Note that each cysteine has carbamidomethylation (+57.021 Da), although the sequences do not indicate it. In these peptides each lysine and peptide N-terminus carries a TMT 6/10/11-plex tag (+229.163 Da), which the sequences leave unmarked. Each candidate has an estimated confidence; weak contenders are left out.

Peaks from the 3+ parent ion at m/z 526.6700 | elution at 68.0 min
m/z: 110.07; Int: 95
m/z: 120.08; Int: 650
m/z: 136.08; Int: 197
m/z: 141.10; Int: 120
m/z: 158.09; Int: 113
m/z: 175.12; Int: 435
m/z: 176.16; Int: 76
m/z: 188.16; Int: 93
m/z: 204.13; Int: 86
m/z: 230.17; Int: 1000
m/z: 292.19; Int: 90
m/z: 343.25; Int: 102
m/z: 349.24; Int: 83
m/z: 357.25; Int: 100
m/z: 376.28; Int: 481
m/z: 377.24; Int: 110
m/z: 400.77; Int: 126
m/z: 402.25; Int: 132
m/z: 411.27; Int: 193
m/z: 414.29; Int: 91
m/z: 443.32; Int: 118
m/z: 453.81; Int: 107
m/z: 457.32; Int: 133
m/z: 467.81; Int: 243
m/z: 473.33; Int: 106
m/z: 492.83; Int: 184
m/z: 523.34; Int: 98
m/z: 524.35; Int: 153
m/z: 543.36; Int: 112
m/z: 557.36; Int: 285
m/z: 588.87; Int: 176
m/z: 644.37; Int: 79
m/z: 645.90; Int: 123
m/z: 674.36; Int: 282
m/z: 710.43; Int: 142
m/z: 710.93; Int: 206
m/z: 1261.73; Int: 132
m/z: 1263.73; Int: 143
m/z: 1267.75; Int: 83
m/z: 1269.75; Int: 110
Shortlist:
- FSKILENLR (prob. 0.90)
PTMs: only the fixed ones
Theoretical neutral mass: 1576.9707 Da
Precursor mass error: +11.1 ppm
Intensity explained: 47%
Stretches of unproven order: S2-K3
Fragment ions:
| m/z | ion |
|---|---|
| 175.12 | y1 |
| 402.25 | y3 |
| 644.37 | y5 |
| 377.24 | b1 |
| 411.27 | b3^2+ |
| 467.81 | b4^2+ |
| 524.35 | b5^2+ |
| 588.87 | b6^2+ |
| 645.90 | b7^2+ |
| 158.09 | y1-NH3 |
| 349.24 | a1 |
| 120.08 | imm F |
| 230.17 | intact tag |

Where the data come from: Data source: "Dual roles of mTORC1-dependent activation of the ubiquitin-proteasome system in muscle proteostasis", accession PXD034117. Sample: Mus musculus. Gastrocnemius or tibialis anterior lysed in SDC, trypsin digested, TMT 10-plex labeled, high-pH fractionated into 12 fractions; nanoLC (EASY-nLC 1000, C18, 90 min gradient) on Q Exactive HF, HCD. Sample details: material: skeletal muscle. Digested with trypsin. The measurements were made on Q Exactive HF.